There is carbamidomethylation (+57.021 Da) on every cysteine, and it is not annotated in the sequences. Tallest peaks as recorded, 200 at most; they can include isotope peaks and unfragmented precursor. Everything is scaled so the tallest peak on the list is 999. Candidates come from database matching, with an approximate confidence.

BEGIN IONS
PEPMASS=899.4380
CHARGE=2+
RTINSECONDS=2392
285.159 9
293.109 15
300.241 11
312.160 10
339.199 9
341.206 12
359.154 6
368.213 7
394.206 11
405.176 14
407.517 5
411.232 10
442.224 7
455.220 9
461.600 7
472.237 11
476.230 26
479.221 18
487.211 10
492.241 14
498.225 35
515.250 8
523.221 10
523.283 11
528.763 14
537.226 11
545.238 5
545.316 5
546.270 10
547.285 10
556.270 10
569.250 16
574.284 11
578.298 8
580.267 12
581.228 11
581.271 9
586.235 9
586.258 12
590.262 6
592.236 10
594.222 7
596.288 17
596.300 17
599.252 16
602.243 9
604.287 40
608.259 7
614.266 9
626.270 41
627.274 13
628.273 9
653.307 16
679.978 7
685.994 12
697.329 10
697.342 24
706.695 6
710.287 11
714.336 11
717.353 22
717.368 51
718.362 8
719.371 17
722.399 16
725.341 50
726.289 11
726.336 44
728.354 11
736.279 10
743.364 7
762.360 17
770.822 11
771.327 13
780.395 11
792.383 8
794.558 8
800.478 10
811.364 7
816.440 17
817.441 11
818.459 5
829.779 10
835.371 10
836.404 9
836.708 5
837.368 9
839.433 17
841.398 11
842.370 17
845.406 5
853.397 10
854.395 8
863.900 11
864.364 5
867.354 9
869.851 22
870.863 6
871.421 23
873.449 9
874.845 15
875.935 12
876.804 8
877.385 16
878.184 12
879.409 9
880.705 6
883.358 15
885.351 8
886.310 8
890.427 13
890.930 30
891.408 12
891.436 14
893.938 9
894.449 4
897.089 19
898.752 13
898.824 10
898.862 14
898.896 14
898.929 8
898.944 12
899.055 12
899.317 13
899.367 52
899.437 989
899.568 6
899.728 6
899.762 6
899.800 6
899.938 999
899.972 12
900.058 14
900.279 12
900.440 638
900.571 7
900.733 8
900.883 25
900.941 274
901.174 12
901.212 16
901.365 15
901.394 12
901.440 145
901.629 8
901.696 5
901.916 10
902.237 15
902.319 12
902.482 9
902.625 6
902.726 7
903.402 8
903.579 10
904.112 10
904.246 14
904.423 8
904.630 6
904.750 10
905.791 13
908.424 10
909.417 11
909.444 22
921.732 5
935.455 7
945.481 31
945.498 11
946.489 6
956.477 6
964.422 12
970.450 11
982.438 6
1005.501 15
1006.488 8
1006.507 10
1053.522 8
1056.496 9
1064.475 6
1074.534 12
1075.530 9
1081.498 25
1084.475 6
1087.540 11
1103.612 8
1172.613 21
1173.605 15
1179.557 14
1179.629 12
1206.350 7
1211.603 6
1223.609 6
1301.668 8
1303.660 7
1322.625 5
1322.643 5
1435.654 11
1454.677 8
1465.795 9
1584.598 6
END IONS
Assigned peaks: 442.224 [internal-LQEA] | 476.230 [y4] | 479.221 [b4-H2O] | 528.763 [y9-NH3²⁺] | 578.298 [y10-NH3²⁺] | 604.287 [y5] | 608.259 [b5-H2O] | 626.270 [b5] | 627.274 [b5 13C] | 628.273 [b5 13C2] | 653.307 [b11-NH3²⁺] | 697.342 [a6] | 717.368 [y6] | 725.341 [b6] | 816.440 [y7] | 817.441 [y7 13C] | 853.397 [b7] | 854.395 [b7 13C] | 890.427 [precursor-H2O²⁺] | 890.930 [precursor-NH3²⁺] | 891.436 [precursor-NH3²⁺ 13C] | 899.437 [precursor²⁺] | 945.481 [y8] | 946.489 [y8 13C] | 964.422 [b8-H2O] | 982.438 [b8] | 1056.496 [y9-NH3] | 1064.475 [b9-NH3] | 1081.498 [b9] | 1172.613 [y10] | 1322.643 [b11]
Match: (-17.03)-QKQEEVQEVLQEAEK (confident, 99%)
Chemical formula: C76H124N20O30; Calculated monoisotopic mass: 1796.8792 Da; Share of listed intensity explained: 28%; Cleavages seen: 7 of 14; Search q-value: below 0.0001; Measured neutral mass: 1796.861 Da; Stretches of unproven order: Q1-E5, E12-K15

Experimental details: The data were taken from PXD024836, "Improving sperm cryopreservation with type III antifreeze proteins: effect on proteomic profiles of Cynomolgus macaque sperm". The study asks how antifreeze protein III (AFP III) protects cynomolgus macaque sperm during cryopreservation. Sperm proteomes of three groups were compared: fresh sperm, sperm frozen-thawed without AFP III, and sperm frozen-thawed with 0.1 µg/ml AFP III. Sample details: organism: Macaca fascicularis; material: sperm. The protease used was trypsin. Analysis was carried out on timsTOF Pro.